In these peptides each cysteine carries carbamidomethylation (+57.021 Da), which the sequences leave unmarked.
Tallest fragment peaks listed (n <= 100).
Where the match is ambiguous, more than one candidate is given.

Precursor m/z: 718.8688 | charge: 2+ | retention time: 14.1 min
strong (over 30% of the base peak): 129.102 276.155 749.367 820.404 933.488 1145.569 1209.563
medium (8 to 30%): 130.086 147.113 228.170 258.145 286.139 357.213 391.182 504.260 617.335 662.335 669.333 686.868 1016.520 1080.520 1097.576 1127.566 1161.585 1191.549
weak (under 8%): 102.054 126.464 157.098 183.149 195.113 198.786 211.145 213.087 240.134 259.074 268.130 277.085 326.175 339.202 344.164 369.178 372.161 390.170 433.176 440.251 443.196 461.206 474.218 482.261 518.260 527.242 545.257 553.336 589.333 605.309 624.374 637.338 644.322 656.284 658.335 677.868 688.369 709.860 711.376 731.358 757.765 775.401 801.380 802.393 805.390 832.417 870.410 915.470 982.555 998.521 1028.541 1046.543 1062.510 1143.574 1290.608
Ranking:
#1 VKEM[Oxidation]IASGTLDEK: 99%
Chemical formula: C60H105N15O23S
Intensity explained: 84%
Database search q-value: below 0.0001
Taxon: Sordaria macrospora
Neutral mass: 1435.723 Da
Residues the ladder does not order: M4-I5
Annotation: E immonium 102.054, y1-H2O 129.102, y1-NH3 130.086, y1 147.113, b2-NH3 211.145, b2 228.170, y2-H2O 258.145, int. EM[Oxidation]-H2O 259.074, y2 276.155, int. EM[Oxidation] 277.085, b3-H2O 339.202, b3 357.213, int. EM[Oxidation]I-H2O 372.161, int. EM[Oxidation]I 390.170, y3 391.182, b4-CH4SO 440.251, int. EM[Oxidation]IA 461.206, y4 504.260, int. KEM[Oxidation]I 518.260, b5-CH4SO 553.336, a5 589.333, y5 605.309, b5 617.335, b6-CH4SO 624.374, y12-CH4SO++ 637.338, y6-H2O 644.322, y6 662.335, y12++ 669.333, p-CH4SO++ 686.868, b6 688.369, p-H2O++ 709.860, y7-H2O 731.358, y7 749.367, b7 775.401, y8-H2O 802.393, y8 820.404, b8 832.417, b10-CH4SO 982.555, y10-CH4SO 1016.520, b10-H2O 1028.541, y10-H2O 1062.510, y10 1080.520, b11-CH4SO 1097.576, b11-H2O 1143.574, y11-CH4SO 1145.569, b11 1161.585, y11-H2O 1191.549, y11 1209.563

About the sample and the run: Sample source (organism): Sordaria macrospora. Recorded for this sample: strain: R19027 (wild type); genotype: wild type; genome: PRJNA391581; material: mycelium; time: 7 days; medium: BMM liquid medium; method: trypsin digestion, pH 8. Proteins were subjected to digestion with trypsin.